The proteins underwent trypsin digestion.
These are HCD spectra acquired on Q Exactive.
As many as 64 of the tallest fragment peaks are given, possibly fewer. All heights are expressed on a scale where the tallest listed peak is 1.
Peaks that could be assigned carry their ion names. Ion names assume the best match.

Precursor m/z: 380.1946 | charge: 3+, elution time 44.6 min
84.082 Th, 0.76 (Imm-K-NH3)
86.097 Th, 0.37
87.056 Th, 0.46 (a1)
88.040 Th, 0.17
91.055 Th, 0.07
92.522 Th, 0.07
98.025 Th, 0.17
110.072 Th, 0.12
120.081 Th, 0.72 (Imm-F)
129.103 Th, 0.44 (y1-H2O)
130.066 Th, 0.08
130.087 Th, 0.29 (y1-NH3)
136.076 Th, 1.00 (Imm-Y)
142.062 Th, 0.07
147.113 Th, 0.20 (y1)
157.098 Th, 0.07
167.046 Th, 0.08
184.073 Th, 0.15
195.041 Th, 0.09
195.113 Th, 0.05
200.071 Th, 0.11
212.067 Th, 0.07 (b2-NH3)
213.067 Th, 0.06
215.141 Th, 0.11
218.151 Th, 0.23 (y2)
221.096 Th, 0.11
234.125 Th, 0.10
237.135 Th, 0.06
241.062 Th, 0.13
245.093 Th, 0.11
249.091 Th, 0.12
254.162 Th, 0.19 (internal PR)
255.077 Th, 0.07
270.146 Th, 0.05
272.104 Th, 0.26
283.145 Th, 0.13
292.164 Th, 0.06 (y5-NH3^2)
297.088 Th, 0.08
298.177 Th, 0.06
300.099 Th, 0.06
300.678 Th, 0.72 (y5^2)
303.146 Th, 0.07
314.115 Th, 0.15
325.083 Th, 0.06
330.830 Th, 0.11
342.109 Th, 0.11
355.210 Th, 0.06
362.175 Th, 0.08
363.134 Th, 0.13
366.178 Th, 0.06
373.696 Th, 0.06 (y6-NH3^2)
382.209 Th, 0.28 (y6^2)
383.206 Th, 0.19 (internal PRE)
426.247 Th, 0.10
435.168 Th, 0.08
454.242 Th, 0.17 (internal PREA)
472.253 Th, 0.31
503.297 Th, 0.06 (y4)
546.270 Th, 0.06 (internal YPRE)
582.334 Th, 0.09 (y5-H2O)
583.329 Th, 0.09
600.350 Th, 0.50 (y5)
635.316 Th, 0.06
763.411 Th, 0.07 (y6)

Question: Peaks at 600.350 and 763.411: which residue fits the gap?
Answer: The step is 163.061; tyrosine (Y) has residue mass 163.063 and matches it.

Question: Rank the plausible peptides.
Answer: NNFYPREAK [0.99]

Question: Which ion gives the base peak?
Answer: m/z 136.076 = Imm-Y; the immonium ion of tyrosine.

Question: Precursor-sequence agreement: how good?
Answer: Expected m/z 380.1928; deviation +4.6 ppm.

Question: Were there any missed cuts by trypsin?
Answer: Cleavage did not occur after R6; the total is 1.

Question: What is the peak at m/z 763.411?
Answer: mz=763.411; ion=y6; description=the last 6 residues (YPREAK), charge 1+